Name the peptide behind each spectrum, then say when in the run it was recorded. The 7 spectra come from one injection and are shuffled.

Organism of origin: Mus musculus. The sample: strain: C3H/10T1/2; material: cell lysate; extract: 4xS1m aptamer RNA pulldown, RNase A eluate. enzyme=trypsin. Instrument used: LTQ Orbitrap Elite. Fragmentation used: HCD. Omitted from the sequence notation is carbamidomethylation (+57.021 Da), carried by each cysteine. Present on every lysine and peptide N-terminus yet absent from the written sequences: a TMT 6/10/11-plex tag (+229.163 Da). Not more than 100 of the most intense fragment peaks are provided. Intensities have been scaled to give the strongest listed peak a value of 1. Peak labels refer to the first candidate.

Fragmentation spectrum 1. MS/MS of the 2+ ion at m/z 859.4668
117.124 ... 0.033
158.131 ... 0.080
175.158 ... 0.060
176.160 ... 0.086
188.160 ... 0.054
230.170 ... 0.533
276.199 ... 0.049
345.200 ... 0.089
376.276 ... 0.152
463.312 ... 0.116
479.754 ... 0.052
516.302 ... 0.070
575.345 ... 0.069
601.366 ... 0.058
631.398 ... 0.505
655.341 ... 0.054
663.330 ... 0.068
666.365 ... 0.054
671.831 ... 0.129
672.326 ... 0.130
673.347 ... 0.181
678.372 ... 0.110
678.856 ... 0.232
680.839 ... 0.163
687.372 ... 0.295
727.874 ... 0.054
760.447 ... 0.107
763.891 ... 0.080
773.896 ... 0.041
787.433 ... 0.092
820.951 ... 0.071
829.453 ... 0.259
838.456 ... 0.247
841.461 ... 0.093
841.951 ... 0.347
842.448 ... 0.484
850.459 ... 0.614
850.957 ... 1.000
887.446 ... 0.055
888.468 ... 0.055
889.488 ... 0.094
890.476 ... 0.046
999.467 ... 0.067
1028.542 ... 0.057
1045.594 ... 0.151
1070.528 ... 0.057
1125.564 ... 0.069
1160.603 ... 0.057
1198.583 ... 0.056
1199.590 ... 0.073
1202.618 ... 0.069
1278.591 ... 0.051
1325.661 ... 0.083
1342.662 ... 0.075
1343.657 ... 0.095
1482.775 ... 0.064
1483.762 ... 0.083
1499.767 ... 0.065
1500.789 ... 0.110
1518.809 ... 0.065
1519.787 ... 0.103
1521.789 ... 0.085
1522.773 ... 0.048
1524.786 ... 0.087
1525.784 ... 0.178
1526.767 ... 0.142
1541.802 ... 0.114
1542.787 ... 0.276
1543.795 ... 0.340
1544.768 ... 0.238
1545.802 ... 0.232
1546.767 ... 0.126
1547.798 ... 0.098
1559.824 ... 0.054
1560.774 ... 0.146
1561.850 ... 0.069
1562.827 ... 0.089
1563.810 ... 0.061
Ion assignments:
intact tag: 230.170
b_1: 345.200
y_1: 376.276
y_2: 463.312
b_6²⁺: 479.754
y_4: 631.398
b_4-H2O: 655.341
b_10-NH3²⁺: 663.330
b_10²⁺: 671.831
b_4: 673.347
y_10-H2O²⁺: 678.372
y_10-NH3²⁺: 678.856
y_10²⁺: 687.372
y_5: 760.447
b_5: 829.453
p-H2O²⁺: 850.459
p-NH3²⁺: 850.957
y_6: 889.488
y_7-NH3: 1028.542
y_7: 1045.594
b_7-NH3: 1070.528
y_8: 1160.603
b_10-NH3: 1325.661
b_10: 1342.662
b_10 13C: 1343.657
Putative peptide: DGRDREEPASK
Chance of being right: 0.99
RT: 105.8 min

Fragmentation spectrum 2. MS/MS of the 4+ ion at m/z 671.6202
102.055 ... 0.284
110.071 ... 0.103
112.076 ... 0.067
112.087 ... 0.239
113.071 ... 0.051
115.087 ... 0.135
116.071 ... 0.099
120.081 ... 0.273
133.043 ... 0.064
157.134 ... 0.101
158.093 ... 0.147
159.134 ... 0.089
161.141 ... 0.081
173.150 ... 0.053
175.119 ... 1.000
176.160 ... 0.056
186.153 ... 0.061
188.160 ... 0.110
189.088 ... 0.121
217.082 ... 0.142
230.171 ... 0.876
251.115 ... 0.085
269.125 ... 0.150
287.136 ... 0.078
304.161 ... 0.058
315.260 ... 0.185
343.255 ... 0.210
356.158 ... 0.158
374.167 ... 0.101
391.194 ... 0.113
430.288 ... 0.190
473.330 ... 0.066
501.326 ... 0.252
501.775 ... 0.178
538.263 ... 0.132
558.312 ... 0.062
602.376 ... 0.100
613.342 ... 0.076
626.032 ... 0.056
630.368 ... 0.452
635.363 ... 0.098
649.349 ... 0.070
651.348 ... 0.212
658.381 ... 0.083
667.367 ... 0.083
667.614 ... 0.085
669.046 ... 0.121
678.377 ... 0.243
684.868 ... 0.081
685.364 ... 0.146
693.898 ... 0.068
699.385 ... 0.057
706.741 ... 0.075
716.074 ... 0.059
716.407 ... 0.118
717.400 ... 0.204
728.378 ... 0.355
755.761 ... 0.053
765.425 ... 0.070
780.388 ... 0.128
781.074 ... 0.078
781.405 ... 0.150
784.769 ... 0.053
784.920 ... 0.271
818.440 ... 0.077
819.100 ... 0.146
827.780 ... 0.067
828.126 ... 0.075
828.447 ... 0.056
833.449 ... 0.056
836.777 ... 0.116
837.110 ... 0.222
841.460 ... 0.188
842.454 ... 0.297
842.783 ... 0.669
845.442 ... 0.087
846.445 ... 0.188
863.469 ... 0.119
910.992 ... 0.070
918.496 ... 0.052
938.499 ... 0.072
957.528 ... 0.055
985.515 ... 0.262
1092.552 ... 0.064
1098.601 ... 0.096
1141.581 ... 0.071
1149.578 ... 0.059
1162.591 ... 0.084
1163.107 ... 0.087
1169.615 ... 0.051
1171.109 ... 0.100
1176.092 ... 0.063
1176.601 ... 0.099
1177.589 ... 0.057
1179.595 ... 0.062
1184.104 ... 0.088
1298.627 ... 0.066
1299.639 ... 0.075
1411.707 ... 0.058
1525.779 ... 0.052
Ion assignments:
imm E: 102.055
imm R-NH3: 112.087
imm F: 120.081
imm C(cam): 133.043
y_1-NH3: 158.093
y_1: 175.119
int(ES-CO): 189.088
int(ES): 217.082
intact tag: 230.171
y_2-NH3: 287.136
y_2: 304.161
a_1: 315.260
b_1: 343.255
y_3-NH3: 374.167
y_3: 391.194
b_2: 430.288
a_3: 473.330
b_3: 501.326
b_7²⁺: 501.775
y_4: 538.263
b_8²⁺: 558.312
a_4: 602.376
y_13³⁺: 613.342
b_4: 630.368
b_13³⁺: 635.363
y_8²⁺: 649.349
y_5: 651.348
b_10²⁺: 658.381
p-NH3⁴⁺: 667.367
p-NH3⁴⁺ 13C: 667.614
b_14³⁺: 678.377
y_9²⁺: 684.868
y_15³⁺: 685.364
b_11²⁺: 693.898
b_5-H2O: 699.385
b_15³⁺: 716.074
b_15³⁺ 13C: 716.407
b_5: 717.400
y_10²⁺: 728.378
y_6: 780.388
y_18³⁺: 781.074
y_18³⁺ 13C: 781.405
y_11²⁺: 784.920
b_18³⁺: 837.110
y_12²⁺: 841.460
b_6: 846.445
y_13-NH3²⁺: 910.992
b_7-NH3: 985.515
b_8-NH3: 1098.601
y_18-NH3²⁺: 1162.591
y_18²⁺: 1171.109
Putative peptide: LSAESERLLSACKELFSER
Chance of being right: 0.99
RT: 172.5 min

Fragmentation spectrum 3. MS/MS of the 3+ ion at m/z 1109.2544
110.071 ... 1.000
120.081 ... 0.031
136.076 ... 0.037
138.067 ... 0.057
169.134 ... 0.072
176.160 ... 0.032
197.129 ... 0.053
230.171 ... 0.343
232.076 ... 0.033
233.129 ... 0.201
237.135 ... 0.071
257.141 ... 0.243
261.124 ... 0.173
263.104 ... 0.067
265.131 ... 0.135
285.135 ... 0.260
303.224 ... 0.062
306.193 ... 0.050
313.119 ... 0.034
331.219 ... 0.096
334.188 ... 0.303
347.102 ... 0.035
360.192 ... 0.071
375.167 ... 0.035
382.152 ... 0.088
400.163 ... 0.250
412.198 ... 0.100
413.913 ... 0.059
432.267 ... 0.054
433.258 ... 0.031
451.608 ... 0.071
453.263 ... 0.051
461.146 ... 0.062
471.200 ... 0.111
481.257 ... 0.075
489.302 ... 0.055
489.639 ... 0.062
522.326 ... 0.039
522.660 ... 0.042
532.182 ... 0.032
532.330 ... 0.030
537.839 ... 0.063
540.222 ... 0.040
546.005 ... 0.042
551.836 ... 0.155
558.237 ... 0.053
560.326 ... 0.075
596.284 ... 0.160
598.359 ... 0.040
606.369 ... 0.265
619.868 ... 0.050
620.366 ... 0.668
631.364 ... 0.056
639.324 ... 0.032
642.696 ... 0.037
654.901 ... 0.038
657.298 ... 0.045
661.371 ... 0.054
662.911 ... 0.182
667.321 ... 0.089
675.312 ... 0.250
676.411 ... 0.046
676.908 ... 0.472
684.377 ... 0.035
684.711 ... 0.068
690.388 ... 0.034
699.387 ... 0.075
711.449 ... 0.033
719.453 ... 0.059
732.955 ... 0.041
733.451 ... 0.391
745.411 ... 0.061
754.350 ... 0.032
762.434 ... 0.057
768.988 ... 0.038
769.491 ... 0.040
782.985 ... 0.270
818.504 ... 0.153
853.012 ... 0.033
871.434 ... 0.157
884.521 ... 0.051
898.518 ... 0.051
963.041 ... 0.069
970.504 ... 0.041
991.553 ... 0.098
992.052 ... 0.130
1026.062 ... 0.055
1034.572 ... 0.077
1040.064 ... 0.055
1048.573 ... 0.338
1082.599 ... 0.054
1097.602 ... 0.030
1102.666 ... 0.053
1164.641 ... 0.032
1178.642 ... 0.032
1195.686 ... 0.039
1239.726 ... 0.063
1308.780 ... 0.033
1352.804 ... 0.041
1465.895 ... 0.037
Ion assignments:
imm H: 110.071
imm F: 120.081
imm Y: 136.076
int(VP-CO): 169.134
int(VP): 197.129
intact tag: 230.171
int(AC): 232.076
int(PY-CO): 233.129
int(VH): 237.135
int(HF-CO): 257.141
int(PY): 261.124
int(FD): 263.104
int(HF): 285.135
a_1: 303.224
b_1: 331.219
int(PVH): 334.188
int(CEG): 347.102
int(PYV): 360.192
int(NPY): 375.167
int(HFD): 400.163
b_2: 432.267
int(VPVH): 433.258
int(CEGN): 461.146
int(HFDA): 471.200
int(PVHF): 481.257
a_3: 532.330
b_6²⁺: 551.836
b_3: 560.326
int(PVHFD): 596.284
b_7²⁺: 620.366
b_4: 631.364
y_6-H2O: 657.298
int(PVHFDA): 667.321
y_6: 675.312
b_8²⁺: 676.908
b_9²⁺: 733.451
b_5: 745.411
b_10²⁺: 782.985
b_11²⁺: 818.504
y_8: 871.434
b_12²⁺: 898.518
b_13²⁺: 963.041
y_9: 970.504
b_14²⁺: 991.553
b_14²⁺ 13C: 992.052
b_15-NH3²⁺: 1040.064
b_15²⁺: 1048.573
b_6: 1102.666
b_17²⁺: 1178.642
b_7: 1239.726
b_8: 1352.804
b_9: 1465.895
Putative peptide: TTQANKHIIVACEGNPYVPVHFDASV
Chance of being right: 0.99
RT: 155.0 min

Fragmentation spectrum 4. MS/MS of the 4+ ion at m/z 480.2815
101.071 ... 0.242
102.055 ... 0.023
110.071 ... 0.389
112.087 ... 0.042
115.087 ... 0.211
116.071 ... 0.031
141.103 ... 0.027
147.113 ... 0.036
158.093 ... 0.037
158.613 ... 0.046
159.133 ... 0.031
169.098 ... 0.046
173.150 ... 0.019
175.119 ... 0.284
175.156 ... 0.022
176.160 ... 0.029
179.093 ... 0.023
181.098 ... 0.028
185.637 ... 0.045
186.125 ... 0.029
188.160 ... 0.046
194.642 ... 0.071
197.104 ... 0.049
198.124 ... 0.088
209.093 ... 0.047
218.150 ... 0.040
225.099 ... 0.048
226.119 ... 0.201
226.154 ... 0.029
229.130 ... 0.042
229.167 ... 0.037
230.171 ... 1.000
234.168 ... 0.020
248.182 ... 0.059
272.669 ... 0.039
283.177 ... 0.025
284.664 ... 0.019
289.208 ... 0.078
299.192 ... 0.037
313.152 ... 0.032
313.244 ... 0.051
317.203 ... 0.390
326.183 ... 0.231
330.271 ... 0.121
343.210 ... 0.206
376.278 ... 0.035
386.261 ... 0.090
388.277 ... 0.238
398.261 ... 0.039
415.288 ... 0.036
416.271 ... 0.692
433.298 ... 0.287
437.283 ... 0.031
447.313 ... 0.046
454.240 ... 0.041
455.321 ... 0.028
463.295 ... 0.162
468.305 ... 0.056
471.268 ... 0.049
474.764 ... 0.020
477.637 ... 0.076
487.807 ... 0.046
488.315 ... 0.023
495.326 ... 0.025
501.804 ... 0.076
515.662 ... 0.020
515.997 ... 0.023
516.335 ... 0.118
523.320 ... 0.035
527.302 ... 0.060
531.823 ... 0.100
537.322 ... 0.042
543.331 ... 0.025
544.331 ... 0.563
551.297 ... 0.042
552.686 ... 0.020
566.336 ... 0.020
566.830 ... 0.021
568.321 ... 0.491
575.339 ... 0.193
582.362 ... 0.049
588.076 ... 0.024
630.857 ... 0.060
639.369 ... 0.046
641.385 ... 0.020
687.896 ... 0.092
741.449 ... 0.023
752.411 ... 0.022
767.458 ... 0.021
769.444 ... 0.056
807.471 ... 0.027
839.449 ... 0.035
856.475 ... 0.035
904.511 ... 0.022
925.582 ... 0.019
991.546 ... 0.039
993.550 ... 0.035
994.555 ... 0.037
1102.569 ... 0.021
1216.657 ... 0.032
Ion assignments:
imm Q: 101.071
imm H: 110.071
imm R-NH3: 112.087
int(PA-CO): 141.103
y_1-NH3: 158.093
int(PA): 169.098
y_1: 175.119
int(SH-CO): 197.104
int(QP-CO): 198.124
int(SH): 225.099
int(QP): 226.119
y_2-NH3: 229.130
intact tag: 230.171
y_5²⁺: 284.664
a_1: 289.208
int(PQS): 313.152
b_1: 317.203
y_3-NH3: 326.183
y_3: 343.210
a_2: 388.277
b_2-H2O: 398.261
b_2: 416.271
y_4-NH3: 454.240
int(KP): 455.321
y_6²⁺: 463.295
y_4: 471.268
int(HK): 495.326
a_3: 516.335
b_3-NH3: 527.302
y_7²⁺: 531.823
b_3: 544.331
y_5-NH3: 551.297
y_8-H2O²⁺: 566.336
y_8-NH3²⁺: 566.830
y_5: 568.321
y_8²⁺: 575.339
int(SHK): 582.362
y_9-NH3²⁺: 630.857
y_9²⁺: 639.369
b_4: 641.385
y_10²⁺: 687.896
a_5: 741.449
b_5-NH3: 752.411
b_5: 769.444
int(PQSHK): 807.471
b_6-NH3: 839.449
b_6: 856.475
y_6: 925.582
Putative peptide: SVQPQSHKPQPAR
Chance of being right: 0.99
RT: 110.1 min

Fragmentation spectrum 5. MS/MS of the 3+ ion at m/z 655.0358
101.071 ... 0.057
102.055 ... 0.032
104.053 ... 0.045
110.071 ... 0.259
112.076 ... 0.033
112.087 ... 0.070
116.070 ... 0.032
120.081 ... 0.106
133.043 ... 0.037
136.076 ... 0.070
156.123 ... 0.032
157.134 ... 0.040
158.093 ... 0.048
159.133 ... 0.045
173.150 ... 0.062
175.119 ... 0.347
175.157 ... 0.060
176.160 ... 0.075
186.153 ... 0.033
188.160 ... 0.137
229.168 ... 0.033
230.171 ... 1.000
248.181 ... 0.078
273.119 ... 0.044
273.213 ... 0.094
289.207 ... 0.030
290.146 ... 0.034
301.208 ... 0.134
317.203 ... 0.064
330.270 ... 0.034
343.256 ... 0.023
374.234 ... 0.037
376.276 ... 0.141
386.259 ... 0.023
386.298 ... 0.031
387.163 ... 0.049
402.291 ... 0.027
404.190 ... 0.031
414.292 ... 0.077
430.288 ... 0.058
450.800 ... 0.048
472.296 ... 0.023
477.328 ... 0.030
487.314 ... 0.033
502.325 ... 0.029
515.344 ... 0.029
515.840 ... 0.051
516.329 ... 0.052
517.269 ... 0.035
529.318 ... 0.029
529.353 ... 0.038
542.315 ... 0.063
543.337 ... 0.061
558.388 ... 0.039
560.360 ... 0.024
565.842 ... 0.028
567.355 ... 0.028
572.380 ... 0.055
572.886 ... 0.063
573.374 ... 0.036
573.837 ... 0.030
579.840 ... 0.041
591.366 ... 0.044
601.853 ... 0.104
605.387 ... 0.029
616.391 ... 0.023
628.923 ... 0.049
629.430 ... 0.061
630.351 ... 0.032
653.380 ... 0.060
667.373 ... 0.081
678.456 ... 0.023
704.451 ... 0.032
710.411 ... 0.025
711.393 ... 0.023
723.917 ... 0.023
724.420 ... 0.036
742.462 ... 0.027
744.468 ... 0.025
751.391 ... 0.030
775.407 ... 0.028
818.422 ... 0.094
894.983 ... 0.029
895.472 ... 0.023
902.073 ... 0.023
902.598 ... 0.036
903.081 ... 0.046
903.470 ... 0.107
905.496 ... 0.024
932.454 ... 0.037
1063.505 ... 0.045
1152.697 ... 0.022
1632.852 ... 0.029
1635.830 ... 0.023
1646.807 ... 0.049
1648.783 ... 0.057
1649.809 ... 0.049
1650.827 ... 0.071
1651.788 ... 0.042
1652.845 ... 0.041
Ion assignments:
imm E: 102.055
imm M: 104.053
imm R-NH3: 112.087
y_1-NH3: 158.093
y_1: 175.119
intact tag: 230.171
y_2-NH3: 273.119
a_1: 273.213
y_2: 290.146
b_1: 301.208
a_2: 386.298
y_3-NH3: 387.163
y_3: 404.190
b_2: 414.292
b_4²⁺: 450.800
a_3: 515.344
y_4: 517.269
b_3: 543.337
b_7²⁺: 601.853
b_8²⁺: 667.373
b_9²⁺: 723.917
b_9²⁺ 13C: 724.420
y_11²⁺: 775.407
y_7: 818.422
y_9: 1063.505
Putative peptide: AIEKMNGMLLNDR
Chance of being right: 0.99
Probable second peptide in the scan: SLVSKGILVQTK, 3+, precursor 654.10. Ions: y_1 376.276, b_2 430.288, y_2 477.328, b_3 529.353, y_3 605.387, b_4 616.391, y_4 704.451
RT: 152.2 min

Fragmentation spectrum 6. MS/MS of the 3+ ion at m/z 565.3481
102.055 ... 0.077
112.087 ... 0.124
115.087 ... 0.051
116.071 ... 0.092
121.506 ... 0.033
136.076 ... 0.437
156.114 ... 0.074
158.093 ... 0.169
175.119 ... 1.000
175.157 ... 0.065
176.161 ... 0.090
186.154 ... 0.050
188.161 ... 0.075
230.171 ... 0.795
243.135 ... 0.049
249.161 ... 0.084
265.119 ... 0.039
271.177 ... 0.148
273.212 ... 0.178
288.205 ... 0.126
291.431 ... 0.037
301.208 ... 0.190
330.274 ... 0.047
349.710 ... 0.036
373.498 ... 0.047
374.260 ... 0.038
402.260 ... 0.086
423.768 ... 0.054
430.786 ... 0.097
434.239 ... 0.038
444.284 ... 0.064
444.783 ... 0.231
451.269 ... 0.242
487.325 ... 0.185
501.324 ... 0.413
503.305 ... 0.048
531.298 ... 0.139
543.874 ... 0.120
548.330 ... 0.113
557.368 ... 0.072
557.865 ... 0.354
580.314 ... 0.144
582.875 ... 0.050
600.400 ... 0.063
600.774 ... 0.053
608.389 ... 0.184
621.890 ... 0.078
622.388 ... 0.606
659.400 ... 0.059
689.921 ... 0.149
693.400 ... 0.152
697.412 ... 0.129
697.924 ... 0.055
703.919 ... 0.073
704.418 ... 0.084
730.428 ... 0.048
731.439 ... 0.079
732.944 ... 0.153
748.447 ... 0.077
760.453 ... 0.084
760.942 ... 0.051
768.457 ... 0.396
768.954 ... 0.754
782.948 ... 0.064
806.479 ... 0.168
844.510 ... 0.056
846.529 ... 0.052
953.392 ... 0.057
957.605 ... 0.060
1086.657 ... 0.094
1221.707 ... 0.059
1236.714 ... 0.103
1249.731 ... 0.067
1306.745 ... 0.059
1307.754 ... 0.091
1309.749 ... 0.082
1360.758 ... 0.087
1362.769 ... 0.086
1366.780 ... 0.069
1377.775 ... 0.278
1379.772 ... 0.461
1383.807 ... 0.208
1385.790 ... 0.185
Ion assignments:
imm E: 102.055
imm R-NH3: 112.087
imm Y: 136.076
y_1-NH3: 158.093
y_1: 175.119
intact tag: 230.171
int(LE): 243.135
y_2-NH3: 271.177
a_1: 273.212
y_2: 288.205
b_1: 301.208
a_2: 374.260
b_2: 402.260
y_3-NH3: 434.239
b_4²⁺: 444.783
y_3: 451.269
b_5²⁺: 501.324
a_3: 503.305
b_3: 531.298
b_6²⁺: 557.865
y_4: 580.314
b_7²⁺: 622.388
y_5: 693.400
y_9²⁺: 697.412
b_8²⁺: 703.919
b_8²⁺ 13C: 704.418
b_9²⁺: 760.453
y_6: 806.479
Putative peptide: ATEKLLEYLR
Chance of being right: 0.99
RT: 165.3 min

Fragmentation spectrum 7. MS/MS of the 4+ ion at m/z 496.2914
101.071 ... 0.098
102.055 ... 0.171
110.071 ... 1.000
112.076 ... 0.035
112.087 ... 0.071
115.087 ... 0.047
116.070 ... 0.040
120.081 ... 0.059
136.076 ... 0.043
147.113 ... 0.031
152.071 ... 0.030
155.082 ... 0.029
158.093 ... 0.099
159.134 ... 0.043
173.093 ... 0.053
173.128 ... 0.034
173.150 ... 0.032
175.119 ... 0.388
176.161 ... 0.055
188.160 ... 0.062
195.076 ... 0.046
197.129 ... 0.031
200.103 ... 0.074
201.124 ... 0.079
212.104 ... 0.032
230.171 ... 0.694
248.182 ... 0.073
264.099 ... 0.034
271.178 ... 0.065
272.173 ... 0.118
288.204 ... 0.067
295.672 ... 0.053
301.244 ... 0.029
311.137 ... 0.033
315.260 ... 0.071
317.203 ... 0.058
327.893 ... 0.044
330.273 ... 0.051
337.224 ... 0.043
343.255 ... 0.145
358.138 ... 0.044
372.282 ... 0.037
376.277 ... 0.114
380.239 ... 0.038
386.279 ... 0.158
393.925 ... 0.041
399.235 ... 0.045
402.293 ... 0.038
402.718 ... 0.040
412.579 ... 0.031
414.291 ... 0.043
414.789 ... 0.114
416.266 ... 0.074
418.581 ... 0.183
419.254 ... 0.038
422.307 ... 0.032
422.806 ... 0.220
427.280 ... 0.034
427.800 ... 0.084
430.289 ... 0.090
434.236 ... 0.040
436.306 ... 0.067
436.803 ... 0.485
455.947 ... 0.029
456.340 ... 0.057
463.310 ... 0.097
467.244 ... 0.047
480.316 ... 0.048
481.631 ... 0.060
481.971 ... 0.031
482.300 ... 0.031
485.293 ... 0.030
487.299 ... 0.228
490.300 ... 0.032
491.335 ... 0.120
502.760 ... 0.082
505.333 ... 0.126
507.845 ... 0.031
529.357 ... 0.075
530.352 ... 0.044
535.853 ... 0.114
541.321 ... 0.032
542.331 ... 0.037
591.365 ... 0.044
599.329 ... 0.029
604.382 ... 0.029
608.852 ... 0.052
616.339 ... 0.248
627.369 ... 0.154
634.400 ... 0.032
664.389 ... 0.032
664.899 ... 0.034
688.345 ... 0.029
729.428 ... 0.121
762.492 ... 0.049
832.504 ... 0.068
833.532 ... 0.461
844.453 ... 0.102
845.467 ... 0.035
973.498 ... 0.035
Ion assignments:
imm Q: 101.071
imm E: 102.055
imm H: 110.071
imm R-NH3: 112.087
y_1-NH3: 158.093
y_1: 175.119
int(AQ): 200.103
intact tag: 230.171
y_2-NH3: 271.178
y_2: 288.204
a_1: 315.260
b_5³⁺: 337.224
b_1: 343.255
b_6³⁺: 380.239
b_3²⁺: 386.279
y_3-NH3: 399.235
b_2: 414.291
y_3: 416.266
b_7³⁺: 418.581
b_4-H2O²⁺: 427.800
b_4²⁺: 436.803
y_4: 487.299
b_5²⁺: 505.333
int(AKT): 530.352
y_5: 616.339
b_7²⁺: 627.369
y_6: 729.428
y_7: 844.453
y_8: 973.498
Putative peptide: IAKTHEDIEAQIR
Chance of being right: 0.99
RT: 129.0 min